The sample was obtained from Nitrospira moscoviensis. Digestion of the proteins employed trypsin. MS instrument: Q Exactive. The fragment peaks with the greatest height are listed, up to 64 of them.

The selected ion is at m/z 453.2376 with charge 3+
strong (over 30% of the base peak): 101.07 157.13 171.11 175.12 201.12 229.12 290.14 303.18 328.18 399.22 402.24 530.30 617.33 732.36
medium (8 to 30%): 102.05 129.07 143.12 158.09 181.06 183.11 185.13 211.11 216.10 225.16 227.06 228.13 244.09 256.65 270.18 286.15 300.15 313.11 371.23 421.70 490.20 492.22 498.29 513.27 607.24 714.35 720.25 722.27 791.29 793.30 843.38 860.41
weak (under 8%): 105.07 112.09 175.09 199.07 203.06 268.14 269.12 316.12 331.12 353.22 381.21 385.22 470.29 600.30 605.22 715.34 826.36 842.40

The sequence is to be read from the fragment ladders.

The neutral mass is 1356.691 Da for the 3+ precursor at m/z 453.2376.

y ladder from the C-terminus, baseline water + proton = 19.018:
y1 175.12: +156.10 = R
y2 303.18: +128.06 = Q
y3 402.24: +99.06 = V
y4 530.30: +128.06 = Q
y5 617.33: +87.03 = S
y6 732.36: +115.03 = D
y7 860.41: +128.05 = Q
From the last y ion to the intact peptide (MH+): 497.29 = an unread stretch

For the b series, read from the N-terminus and start from a proton (1.007):
b2 229.12: +228.11 = a gap that may be D + L/I, or E + V, or M + P (this step gives no order)
b3 328.18: +99.06 = V
b4 399.22: +71.04 = A
b5 498.29: +99.07 = V

So far the sequence reads <228.11>VAVQDSQVQR, with masses in place of the unread parts.

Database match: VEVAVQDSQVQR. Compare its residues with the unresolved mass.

228.11 Da is VE, whose residues add up to 228.111.
The whole peptide comes to 1356.700 Da, against 1356.691 measured.

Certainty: 0.99
Labelled peaks: 175.12 y1; 303.18 y2; 402.24 y3; 530.30 y4; 617.33 y5; 732.36 y6; 860.41 y7; 229.12 b2; 328.18 b3; 399.22 b4; 498.29 b5; 158.09 y1-NH3; 286.15 y2-NH3; 385.22 y3-NH3; 513.27 y4-NH3; 600.30 y5-NH3; 714.35 y6-H2O; 842.40 y7-H2O; 421.70 y7-H2O++; 211.11 b2-H2O; 381.21 b4-H2O; 201.12 a2; 371.23 a4; 470.29 a5; 143.12 internal VA-CO; 171.11 internal VA; 203.06 internal DS; 216.10 internal SQ; 228.13 internal VQ; 244.09 internal QD; 270.18 internal VAV; 300.15 internal EVA; 313.11 internal QDS-H2O; 331.12 internal QDS; 101.07 immonium Q; 102.05 immonium E; 112.09 immonium R-NH3